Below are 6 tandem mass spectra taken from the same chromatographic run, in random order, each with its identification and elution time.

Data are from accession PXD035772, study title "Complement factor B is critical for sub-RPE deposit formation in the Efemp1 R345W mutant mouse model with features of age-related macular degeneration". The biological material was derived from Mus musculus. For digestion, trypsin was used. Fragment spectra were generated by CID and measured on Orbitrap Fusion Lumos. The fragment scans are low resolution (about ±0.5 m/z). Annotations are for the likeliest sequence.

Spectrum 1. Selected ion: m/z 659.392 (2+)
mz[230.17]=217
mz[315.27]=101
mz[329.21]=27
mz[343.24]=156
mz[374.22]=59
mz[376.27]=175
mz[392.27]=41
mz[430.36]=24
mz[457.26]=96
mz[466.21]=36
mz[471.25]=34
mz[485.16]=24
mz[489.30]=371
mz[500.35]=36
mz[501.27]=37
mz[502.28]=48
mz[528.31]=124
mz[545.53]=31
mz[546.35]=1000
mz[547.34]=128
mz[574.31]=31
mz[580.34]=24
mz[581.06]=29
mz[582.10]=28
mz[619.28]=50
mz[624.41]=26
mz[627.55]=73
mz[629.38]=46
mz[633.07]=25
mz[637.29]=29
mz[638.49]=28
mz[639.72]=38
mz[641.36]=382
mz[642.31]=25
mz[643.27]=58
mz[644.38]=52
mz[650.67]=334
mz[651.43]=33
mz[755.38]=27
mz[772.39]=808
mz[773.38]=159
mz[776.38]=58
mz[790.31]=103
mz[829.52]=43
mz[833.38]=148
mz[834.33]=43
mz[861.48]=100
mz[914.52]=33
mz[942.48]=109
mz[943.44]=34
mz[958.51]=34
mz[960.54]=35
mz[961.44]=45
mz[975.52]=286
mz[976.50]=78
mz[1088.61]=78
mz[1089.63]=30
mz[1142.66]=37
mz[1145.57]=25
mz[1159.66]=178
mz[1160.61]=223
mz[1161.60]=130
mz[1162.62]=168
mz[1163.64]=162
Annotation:
315.27,a1
343.24,b1
376.27,y1
457.26,b2
471.25,y2-H2O
489.30,y2
500.35,a3
528.31,b3
546.35,y3
547.34,y3 isotope
629.38,a4
650.67,p-H2O++
755.38,b5-NH3
772.39,b5
790.31,y5
829.52,b6
861.48,y6
914.52,a7
942.48,b7
943.44,b7 isotope
958.51,y7-NH3
975.52,y7
976.50,y7 isotope
First choice: [+229.1629]-INAEDGLK[+229.1629]
Chance of being right: 99%
RT: 89.4 min

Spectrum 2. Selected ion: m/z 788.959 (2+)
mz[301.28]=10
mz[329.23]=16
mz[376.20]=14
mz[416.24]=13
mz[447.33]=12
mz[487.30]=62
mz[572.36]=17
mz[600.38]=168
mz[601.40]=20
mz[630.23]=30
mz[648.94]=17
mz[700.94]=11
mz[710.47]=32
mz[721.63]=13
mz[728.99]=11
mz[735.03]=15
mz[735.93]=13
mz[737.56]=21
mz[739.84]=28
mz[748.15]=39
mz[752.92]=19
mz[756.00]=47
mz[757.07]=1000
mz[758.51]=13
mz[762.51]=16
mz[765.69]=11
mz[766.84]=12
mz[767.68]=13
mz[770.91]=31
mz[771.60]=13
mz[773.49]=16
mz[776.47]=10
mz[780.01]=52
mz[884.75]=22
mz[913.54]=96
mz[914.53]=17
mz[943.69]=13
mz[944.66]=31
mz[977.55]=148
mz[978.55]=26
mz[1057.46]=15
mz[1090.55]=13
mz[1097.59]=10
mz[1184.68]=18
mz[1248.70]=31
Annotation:
447.33,y2
487.30,b3
600.38,b4
601.40,b4 isotope
780.01,p-H2O++
977.55,y7
978.55,y7 isotope
1248.70,y10
First choice: [+229.1629]-VSAIPTNM[+15.9949]AAK[+229.1629]
Chance of being right: 99%
RT: 86.2 min

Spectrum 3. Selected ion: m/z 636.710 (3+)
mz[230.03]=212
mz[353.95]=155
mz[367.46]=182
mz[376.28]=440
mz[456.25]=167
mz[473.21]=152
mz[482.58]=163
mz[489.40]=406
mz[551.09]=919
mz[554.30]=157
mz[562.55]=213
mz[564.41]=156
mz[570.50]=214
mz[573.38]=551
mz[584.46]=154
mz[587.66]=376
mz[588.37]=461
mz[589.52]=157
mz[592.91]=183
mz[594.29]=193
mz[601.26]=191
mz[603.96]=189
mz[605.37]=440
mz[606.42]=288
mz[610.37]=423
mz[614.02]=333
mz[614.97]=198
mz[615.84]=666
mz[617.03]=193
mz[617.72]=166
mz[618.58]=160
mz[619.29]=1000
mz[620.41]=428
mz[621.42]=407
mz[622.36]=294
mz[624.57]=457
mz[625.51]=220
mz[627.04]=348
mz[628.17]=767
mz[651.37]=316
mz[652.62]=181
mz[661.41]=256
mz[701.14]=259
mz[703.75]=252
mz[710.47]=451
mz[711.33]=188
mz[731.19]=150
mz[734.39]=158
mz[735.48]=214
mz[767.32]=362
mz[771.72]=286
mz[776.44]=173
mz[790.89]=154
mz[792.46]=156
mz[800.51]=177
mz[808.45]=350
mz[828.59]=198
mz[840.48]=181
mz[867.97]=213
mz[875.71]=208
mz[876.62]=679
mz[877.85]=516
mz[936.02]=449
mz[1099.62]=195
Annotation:
376.28,y1
489.40,y2
551.09,b6++
587.66,y9++ or b1
624.57,b7++
661.41,y4 or y10++
710.47,b9++
734.39,b2
767.32,b10++
808.45,y5
First choice: [+229.1629]-K[+229.1629]FPPGDFGDIK[+229.1629]
Chance of being right: 99%
RT: 143.3 min

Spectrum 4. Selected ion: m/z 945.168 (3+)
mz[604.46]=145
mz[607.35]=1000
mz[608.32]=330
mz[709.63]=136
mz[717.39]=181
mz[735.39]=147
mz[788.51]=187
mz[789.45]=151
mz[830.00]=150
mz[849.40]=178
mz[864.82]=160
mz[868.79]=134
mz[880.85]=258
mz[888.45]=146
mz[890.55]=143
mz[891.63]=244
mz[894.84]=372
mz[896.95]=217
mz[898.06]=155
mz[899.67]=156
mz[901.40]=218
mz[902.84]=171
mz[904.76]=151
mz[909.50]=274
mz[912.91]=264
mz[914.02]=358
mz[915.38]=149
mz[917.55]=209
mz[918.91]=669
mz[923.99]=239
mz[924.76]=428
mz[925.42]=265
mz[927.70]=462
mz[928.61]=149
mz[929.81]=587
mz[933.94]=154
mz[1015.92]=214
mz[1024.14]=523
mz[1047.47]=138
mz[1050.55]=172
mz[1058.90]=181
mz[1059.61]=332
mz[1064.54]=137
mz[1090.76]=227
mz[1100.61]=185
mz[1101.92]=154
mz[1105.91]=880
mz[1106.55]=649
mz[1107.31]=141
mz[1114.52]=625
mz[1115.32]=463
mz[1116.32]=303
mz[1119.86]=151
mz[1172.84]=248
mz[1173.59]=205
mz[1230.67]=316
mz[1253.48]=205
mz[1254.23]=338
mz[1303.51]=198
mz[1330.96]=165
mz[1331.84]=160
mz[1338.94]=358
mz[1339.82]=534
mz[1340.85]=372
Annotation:
604.46,y3
607.35,b3
608.32,b3 isotope
717.39,y4 or b4-H2O
735.39,b4
788.51,y5
894.84,b13++
917.55,y6
1058.90,b16++
1114.52,y17++
1172.84,b18++
1253.48,y19++
1303.51,y9
First choice: [+229.1629]-VYDQPFRNPALQEEEALNNK[+229.1629]
Chance of being right: 99%
RT: 151.8 min

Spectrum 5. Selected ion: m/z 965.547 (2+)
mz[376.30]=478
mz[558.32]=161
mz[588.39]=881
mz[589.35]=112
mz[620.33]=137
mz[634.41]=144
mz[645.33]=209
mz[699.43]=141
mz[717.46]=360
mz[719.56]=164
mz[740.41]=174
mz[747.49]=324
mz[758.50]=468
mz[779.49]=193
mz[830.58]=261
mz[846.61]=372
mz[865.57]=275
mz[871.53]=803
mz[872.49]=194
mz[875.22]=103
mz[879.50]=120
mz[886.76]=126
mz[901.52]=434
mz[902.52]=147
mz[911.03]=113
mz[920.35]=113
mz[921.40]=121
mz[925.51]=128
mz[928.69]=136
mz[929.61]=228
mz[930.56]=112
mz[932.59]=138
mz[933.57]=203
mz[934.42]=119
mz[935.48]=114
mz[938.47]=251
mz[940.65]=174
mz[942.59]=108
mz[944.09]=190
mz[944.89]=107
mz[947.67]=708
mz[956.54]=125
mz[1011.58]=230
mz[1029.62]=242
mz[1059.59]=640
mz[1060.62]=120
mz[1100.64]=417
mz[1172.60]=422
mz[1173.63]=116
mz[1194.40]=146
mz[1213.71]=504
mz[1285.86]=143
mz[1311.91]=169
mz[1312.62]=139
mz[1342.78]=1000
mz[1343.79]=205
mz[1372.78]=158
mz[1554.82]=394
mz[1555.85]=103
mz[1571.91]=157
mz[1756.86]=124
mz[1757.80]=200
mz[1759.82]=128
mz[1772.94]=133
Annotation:
376.30,y1
558.32,b3
588.39,y3
589.35,y3 isotope
634.41,y10-H2O++
645.33,b4
699.43,y4-H2O
717.46,y4
740.41,b5-H2O
758.50,b5
830.58,y5
871.53,b6
872.49,b6 isotope
901.52,y6
902.52,y6 isotope
940.65,b7-H2O
956.54,p-H2O++
1011.58,b8-H2O
1029.62,b8
1059.59,y8
1060.62,y8 isotope
1100.64,b9
1172.60,y9
1173.63,y9 isotope
1213.71,b10
1285.86,y10
1342.78,b11
1343.79,b11 isotope
1372.78,y11
1554.82,b13
1555.85,b13 isotope
1571.91,y13
First choice: [+229.1629]-EAQSLISAAIEPDK[+229.1629]
Chance of being right: 99%
RT: 165.9 min

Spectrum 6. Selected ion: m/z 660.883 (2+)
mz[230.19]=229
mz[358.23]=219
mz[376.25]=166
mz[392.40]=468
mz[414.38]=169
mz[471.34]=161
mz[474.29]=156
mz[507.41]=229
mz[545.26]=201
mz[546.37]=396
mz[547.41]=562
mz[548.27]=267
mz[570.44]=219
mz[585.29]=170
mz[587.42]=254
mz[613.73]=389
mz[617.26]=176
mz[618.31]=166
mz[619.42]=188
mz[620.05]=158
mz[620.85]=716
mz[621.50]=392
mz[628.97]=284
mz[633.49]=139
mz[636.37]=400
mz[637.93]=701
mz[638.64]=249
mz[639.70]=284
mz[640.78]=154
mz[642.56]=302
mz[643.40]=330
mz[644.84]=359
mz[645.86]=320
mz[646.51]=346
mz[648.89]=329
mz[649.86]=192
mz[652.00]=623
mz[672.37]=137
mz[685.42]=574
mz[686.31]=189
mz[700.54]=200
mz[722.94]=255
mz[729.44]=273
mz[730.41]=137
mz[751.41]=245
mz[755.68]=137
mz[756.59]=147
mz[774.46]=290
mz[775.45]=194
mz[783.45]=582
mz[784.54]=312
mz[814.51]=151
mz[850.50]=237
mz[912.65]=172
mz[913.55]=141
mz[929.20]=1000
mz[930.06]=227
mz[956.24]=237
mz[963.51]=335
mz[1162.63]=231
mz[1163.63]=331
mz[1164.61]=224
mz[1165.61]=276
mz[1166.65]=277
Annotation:
358.23,b1
376.25,y1
471.34,b2
507.41,y2
570.44,b3
619.42,y3-NH3
636.37,y3
652.00,p-H2O++
685.42,b4
686.31,b4 isotope
751.41,y4
814.51,b5
850.50,y5
963.51,y6
First choice: [+229.1629]-QLVDEMK[+229.1629]
Chance of being right: 99%
RT: 103.5 min